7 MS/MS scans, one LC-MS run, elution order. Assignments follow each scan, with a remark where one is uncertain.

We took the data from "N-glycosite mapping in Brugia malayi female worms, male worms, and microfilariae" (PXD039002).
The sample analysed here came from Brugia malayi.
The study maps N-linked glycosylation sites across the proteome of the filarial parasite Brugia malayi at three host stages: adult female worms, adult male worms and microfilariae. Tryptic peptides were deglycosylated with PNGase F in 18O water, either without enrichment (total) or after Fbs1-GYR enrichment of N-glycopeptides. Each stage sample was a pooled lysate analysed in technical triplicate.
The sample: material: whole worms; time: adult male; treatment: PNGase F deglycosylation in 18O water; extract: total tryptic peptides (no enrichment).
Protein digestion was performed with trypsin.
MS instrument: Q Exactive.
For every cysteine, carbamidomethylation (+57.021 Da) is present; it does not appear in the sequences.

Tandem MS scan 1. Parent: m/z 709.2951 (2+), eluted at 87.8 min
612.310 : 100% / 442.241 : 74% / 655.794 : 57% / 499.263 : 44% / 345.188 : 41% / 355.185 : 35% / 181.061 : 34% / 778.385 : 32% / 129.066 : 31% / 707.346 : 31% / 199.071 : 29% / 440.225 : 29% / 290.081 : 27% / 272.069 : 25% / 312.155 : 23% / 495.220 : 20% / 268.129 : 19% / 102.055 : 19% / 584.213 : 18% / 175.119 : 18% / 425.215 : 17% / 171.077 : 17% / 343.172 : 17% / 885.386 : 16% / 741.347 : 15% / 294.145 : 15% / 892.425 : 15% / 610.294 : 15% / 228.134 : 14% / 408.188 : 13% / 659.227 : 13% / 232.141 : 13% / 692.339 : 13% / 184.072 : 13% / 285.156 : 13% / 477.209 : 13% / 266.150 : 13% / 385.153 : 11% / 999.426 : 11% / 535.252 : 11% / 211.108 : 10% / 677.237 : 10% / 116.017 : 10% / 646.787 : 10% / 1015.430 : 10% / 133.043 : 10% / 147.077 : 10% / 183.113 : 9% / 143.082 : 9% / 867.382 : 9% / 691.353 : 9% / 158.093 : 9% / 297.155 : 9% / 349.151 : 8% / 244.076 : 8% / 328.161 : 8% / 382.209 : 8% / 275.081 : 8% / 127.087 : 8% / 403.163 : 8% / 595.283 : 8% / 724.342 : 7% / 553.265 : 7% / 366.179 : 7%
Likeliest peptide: ECINCP[Oxidation]P[Oxidation]GP[Oxidation]P[Oxidation]GR
How sure: leaning, 75%
Fragment matches: 175.119 -> y_1; 232.141 -> y_2; 345.188 -> y_3; 741.347 -> y_7; 1015.430 -> y_9; 290.081 -> b_2; 403.163 -> b_3; 677.237 -> b_5; 158.093 -> y_1-NH3; 328.161 -> y_3-NH3; 440.225 -> y_4-H2O; 272.069 -> b_2-H2O; 385.153 -> b_3-H2O; 659.227 -> b_5-H2O; 102.055 -> a_1; 133.043 -> Imm-C(cam)

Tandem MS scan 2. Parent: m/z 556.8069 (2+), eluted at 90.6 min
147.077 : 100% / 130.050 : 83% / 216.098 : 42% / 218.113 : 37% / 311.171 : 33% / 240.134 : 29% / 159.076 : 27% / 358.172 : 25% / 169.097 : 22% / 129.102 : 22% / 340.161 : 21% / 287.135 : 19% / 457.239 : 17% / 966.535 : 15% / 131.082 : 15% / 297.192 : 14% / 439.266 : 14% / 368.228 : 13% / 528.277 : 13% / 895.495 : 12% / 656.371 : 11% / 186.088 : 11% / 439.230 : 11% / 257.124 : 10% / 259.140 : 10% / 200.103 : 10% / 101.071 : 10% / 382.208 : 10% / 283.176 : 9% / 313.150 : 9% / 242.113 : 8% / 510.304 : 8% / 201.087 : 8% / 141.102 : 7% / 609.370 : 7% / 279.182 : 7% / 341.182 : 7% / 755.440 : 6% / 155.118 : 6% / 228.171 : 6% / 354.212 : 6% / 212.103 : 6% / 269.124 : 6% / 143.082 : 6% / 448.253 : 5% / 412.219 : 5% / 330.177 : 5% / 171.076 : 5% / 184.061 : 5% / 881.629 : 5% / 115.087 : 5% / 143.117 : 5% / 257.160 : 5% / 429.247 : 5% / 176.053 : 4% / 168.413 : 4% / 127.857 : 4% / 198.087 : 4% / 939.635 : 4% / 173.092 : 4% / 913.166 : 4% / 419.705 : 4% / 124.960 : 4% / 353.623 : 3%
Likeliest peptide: TGGAAVKPAAAAQ
How sure: confident, 99%
Elemental formula: C47H81N15O16
Calculated monoisotopic mass: 1111.5986 Da
Bond coverage: 8 of 12
Protein's organism: Brugia malayi
Fragment matches: 147.077 -> y_1; 218.113 -> y_2; 528.277 -> y_6; 656.371 -> y_7; 755.440 -> y_8; 159.076 -> b_2; 216.098 -> b_3; 287.135 -> b_4; 358.172 -> b_5; 457.239 -> b_6; 895.495 -> b_11; 448.253 -> b_11²⁺; 966.535 -> b_12; 130.050 -> y_1-NH3; 200.103 -> y_2-H2O; 201.087 -> y_2-NH3; 198.087 -> b_3-H2O; 269.124 -> b_4-H2O; 340.161 -> b_5-H2O; 439.230 -> b_6-H2O; 131.082 -> a_2; 259.140 -> a_4; 330.177 -> a_5; 429.247 -> a_6; 115.087 -> internal-AA-CO; 141.102 -> internal-PA-CO; 143.082 -> internal-AA; 169.097 -> internal-PA; 186.088 -> internal-GGA; 228.171 -> internal-VK; 240.134 -> internal-PAA; 257.124 -> internal-GGAA; 297.192 -> internal-KPA; 311.171 -> internal-PAAA; 368.228 -> internal-KPAA; 382.208 -> internal-PAAAA; 101.071 -> Imm-Q

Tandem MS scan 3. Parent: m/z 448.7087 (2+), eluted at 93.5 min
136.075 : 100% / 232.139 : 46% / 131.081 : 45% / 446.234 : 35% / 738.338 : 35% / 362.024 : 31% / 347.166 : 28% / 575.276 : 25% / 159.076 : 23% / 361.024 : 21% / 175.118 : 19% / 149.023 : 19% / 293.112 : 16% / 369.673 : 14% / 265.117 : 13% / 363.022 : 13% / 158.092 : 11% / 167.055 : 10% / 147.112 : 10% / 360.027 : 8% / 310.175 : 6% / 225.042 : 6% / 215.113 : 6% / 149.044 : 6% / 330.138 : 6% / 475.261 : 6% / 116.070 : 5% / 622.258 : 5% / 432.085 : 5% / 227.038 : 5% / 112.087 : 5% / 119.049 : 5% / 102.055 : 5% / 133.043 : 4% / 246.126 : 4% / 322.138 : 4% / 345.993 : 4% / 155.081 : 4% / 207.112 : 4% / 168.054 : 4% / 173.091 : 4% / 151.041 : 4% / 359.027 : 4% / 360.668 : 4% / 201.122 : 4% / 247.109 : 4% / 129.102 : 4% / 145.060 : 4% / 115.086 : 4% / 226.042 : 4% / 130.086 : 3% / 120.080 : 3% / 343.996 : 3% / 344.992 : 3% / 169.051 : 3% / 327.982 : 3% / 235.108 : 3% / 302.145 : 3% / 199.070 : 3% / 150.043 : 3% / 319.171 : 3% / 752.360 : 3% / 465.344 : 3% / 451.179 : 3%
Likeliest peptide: SAYEVDGR
How sure: confident, 99%
Elemental formula: C37H57N11O15
Calculated monoisotopic mass: 895.4036 Da
Bond coverage: 6 of 7
Protein's organism: Brugia malayi
Fragment matches: 175.118 -> y_1; 232.139 -> y_2; 347.166 -> y_3; 446.234 -> y_4; 575.276 -> y_5; 738.338 -> y_6; 369.673 -> y_6²⁺; 159.076 -> b_2; 322.138 -> b_3; 451.179 -> b_4; 158.092 -> y_1-NH3; 215.113 -> y_2-NH3; 330.138 -> y_3-NH3; 360.668 -> y_6-H2O²⁺; 131.081 -> a_2; 207.112 -> internal-AY-CO; 235.108 -> internal-AY; 265.117 -> internal-YE-CO; 293.112 -> internal-YE; 102.055 -> Imm-E; 112.087 -> Imm-R-NH3; 136.075 -> Imm-Y

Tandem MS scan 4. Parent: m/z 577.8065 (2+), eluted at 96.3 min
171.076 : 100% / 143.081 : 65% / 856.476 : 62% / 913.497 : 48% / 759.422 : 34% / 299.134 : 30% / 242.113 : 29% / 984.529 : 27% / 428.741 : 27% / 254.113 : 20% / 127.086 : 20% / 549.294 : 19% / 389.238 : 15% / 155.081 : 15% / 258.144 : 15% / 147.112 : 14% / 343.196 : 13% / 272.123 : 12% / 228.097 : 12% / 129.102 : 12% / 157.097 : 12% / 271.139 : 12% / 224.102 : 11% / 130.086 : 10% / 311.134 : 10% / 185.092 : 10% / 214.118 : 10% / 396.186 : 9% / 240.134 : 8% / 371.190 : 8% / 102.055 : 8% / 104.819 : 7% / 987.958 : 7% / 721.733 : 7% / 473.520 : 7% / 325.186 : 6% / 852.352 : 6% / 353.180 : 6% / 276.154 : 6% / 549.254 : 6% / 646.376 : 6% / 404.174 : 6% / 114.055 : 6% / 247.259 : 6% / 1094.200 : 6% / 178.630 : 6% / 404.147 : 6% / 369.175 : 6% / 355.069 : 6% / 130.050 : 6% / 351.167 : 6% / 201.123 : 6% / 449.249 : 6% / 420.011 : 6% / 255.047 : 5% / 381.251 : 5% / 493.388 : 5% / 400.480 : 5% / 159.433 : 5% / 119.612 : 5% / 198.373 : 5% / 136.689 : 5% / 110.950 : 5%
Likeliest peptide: GP[Oxidation]AGPP[Oxidation]GTVIEK
How sure: fairly confident, 90%
Elemental formula: C50H83N13O18
Calculated monoisotopic mass: 1153.5979 Da
Bond coverage: 9 of 11
Fragment matches: 147.112 -> y_1; 276.154 -> y_2; 389.238 -> y_3; 646.376 -> y_6; 759.422 -> y_7; 856.476 -> y_8; 428.741 -> y_8²⁺; 913.497 -> y_9; 984.529 -> y_10; 549.294 -> y_11²⁺; 171.076 -> b_2; 242.113 -> b_3; 299.134 -> b_4; 396.186 -> b_5; 129.102 -> y_1-H2O; 130.086 -> y_1-NH3; 258.144 -> y_2-H2O; 224.102 -> b_3-H2O; 143.081 -> a_2; 214.118 -> a_3; 271.139 -> a_4; 127.086 -> internal-GP-CO; 155.081 -> internal-GP; 157.097 -> internal-P[Oxidation]A-CO; 185.092 -> internal-P[Oxidation]A; 201.123 -> internal-TV; 254.113 -> internal-P[Oxidation]GT-H2O; 272.123 -> internal-P[Oxidation]GT; 369.175 -> internal-PP[Oxidation]GT; 371.190 -> internal-P[Oxidation]GTV; 102.055 -> Imm-E

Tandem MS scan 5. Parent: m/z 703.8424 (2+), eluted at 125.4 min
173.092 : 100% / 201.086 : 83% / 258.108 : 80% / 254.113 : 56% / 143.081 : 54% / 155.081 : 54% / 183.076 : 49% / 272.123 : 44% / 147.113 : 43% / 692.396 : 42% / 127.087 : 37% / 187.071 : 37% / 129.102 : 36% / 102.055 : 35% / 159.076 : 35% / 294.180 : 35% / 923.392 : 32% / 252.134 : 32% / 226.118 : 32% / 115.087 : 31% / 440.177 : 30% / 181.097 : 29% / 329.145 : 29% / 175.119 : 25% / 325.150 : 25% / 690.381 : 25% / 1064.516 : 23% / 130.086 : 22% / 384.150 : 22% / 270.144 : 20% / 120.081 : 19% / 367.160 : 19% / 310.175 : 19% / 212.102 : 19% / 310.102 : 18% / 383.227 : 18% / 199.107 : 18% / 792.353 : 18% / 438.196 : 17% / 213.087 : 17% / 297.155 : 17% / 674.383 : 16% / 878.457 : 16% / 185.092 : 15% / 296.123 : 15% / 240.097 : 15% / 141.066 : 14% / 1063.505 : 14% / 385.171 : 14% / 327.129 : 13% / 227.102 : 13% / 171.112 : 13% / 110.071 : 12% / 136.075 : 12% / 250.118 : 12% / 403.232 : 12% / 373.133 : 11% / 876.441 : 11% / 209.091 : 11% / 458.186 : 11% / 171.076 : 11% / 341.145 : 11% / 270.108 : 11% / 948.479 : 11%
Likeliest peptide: EAAADAADP[Oxidation]TAIFK
How sure: leaning, 70%
Fragment matches: 147.113 -> y_1; 294.180 -> y_2; 692.396 -> y_6; 878.457 -> y_8; 1064.516 -> y_10; 201.086 -> b_2; 272.123 -> b_3; 458.186 -> b_5; 129.102 -> y_1-H2O; 130.086 -> y_1-NH3; 674.383 -> y_6-H2O; 183.076 -> b_2-H2O; 254.113 -> b_3-H2O; 325.150 -> b_4-H2O; 440.177 -> b_5-H2O; 102.055 -> a_1; 173.092 -> a_2; 258.108 -> internal-AAD; 329.145 -> internal-AAAD; 373.133 -> internal-DAAD; 120.081 -> Imm-F

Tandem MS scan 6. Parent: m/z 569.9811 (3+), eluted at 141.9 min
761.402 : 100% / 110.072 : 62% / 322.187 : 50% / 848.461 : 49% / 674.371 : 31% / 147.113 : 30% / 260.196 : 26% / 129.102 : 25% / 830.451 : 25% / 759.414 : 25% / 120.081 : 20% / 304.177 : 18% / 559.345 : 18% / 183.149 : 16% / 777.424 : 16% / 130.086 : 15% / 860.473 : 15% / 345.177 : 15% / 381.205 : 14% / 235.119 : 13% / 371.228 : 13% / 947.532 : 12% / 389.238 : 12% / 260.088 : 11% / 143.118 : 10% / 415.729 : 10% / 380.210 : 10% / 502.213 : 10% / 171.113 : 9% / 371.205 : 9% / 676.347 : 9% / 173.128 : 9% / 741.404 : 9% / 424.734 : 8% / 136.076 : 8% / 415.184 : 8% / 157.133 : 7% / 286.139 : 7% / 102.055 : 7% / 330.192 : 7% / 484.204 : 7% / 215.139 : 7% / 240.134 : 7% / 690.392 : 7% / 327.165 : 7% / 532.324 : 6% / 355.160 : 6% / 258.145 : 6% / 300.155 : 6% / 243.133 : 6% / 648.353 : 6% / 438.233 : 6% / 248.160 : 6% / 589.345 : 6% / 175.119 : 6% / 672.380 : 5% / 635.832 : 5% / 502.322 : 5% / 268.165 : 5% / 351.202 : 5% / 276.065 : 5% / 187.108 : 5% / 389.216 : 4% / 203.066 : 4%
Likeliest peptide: AIHPIGTSAVSN[Deamidated]GIEIK
How sure: confident, 99%
Elemental formula: C75H126N20O25
Calculated monoisotopic mass: 1706.9203 Da
Bond coverage: 13 of 16
Fragment matches: 147.113 -> y_1; 260.196 -> y_2; 389.238 -> y_3; 502.322 -> y_4; 559.345 -> y_5; 674.371 -> y_6; 761.402 -> y_7; 381.205 -> y_7²⁺; 860.473 -> y_8; 322.187 -> b_3; 532.324 -> b_5; 589.345 -> b_6; 690.392 -> b_7; 777.424 -> b_8; 389.216 -> b_8²⁺; 848.461 -> b_9; 424.734 -> b_9²⁺; 947.532 -> b_10; 129.102 -> y_1-H2O; 130.086 -> y_1-NH3; 371.228 -> y_3-H2O; 304.177 -> b_3-H2O; 672.380 -> b_7-H2O; 759.414 -> b_8-H2O; 380.210 -> b_8-H2O²⁺; 830.451 -> b_9-H2O; 415.729 -> b_9-H2O²⁺; 157.133 -> a_2; 143.118 -> internal-IG-CO; 171.113 -> internal-IG; 187.108 -> internal-VS; 203.066 -> internal-SN[Deamidated]; 215.139 -> internal-IE-CO; 235.119 -> internal-HP; 240.134 -> internal-SAV-H2O; 243.133 -> internal-IE; 258.145 -> internal-SAV; 260.088 -> internal-SN[Deamidated]G; 268.165 -> internal-PIG; 286.139 -> internal-N[Deamidated]GI; 300.155 -> internal-GIE; 345.177 -> internal-SAVS; 415.184 -> internal-N[Deamidated]GIE; 102.055 -> Imm-E; 110.072 -> Imm-H

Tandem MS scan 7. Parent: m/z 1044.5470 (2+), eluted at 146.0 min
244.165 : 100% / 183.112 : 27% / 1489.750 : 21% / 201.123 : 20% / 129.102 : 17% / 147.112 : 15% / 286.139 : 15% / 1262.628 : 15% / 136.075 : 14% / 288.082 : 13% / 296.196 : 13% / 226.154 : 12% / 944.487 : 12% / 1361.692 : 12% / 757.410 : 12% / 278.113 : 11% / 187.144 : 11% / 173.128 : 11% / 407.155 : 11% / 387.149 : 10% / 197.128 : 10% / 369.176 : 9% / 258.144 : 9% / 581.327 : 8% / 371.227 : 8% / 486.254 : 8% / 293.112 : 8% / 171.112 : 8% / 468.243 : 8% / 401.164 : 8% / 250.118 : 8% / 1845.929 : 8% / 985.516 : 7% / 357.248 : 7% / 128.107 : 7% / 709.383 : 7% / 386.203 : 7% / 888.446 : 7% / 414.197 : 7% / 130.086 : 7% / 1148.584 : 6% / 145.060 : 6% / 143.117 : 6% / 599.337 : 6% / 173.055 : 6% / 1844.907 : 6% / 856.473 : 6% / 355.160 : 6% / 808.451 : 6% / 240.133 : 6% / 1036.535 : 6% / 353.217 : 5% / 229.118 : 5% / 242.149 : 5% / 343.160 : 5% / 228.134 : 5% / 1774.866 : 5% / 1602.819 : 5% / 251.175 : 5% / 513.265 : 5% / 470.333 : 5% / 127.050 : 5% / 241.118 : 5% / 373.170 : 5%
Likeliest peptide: VTLN[Deamidated]GIGAVNYEVGDDLIPK
How sure: fairly confident, 95%
Elemental formula: C93H150N22O32
Calculated monoisotopic mass: 2087.0787 Da
Bond coverage: 14 of 19
Fragment matches: 147.112 -> y_1; 244.165 -> y_2; 357.248 -> y_3; 470.333 -> y_4; 757.410 -> y_7; 856.473 -> y_8; 985.516 -> y_9; 1148.584 -> y_10; 1262.628 -> y_11; 1361.692 -> y_12; 1489.750 -> y_14; 1602.819 -> y_15; 1774.866 -> y_17; 944.487 -> y_18²⁺; 201.123 -> b_2; 486.254 -> b_5; 599.337 -> b_6; 1844.907 -> b_18; 129.102 -> y_1-H2O; 130.086 -> y_1-NH3; 226.154 -> y_2-H2O; 183.112 -> b_2-H2O; 296.196 -> b_3-H2O; 468.243 -> b_5-H2O; 581.327 -> b_6-H2O; 709.383 -> b_8-H2O; 808.451 -> b_9-H2O; 173.128 -> a_2; 143.117 -> internal-GI-CO; 145.060 -> internal-N[Deamidated]G-CO; 171.112 -> internal-GI; 173.055 -> internal-N[Deamidated]G; 228.134 -> internal-GIG; 229.118 -> internal-LN[Deamidated]; 242.149 -> internal-IGA; 250.118 -> internal-NY-CO; 278.113 -> internal-NY; 286.139 -> internal-LN[Deamidated]G; 288.082 -> internal-GDD; 293.112 -> internal-YE; 343.160 -> internal-N[Deamidated]GIG; 387.149 -> internal-VGDD; 401.164 -> internal-EVGD; 407.155 -> internal-NYE; 136.075 -> Imm-Y